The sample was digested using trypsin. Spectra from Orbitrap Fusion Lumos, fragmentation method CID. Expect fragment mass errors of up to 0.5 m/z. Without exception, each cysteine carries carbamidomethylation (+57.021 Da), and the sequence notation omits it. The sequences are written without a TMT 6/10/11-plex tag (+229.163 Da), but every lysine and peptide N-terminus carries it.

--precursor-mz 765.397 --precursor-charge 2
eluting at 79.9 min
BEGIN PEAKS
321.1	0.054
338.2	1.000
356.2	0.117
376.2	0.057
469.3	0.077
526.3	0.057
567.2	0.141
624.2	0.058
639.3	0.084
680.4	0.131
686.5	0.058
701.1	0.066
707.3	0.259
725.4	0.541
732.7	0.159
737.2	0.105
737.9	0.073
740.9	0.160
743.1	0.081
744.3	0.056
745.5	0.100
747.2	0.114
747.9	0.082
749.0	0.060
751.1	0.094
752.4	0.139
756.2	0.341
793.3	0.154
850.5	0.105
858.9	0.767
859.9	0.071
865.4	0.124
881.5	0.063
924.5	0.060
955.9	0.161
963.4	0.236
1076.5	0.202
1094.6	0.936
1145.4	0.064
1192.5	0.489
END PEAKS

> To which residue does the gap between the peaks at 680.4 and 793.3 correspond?
Gap: 112.9 | Match: leucine or isoleucine (L/I) | Residue mass: 113.1

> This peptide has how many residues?
Number of residues: 12.

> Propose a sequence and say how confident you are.
GS(ph)LGILLGGDYR, firm, 99%

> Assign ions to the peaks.
321.1 is y2-NH3 | 338.2 is y2 | 356.2 is b2-H3PO4 | 469.3 is b3-H3PO4 | 526.3 is b4-H3PO4 | 567.2 is y5 or b3 | 624.2 is b4 | 639.3 is b5-H3PO4 | 680.4 is y6 | 737.2 is b5 | 752.4 is b6-H3PO4 | 756.2 is parent-H2O++ | 793.3 is y7 | 850.5 is b6 | 865.4 is b7-H3PO4 | 963.4 is y9 or b7 | 1076.5 is y10 | 1094.6 is b10-H3PO4 | 1145.4 is y11-H3PO4 | 1192.5 is b10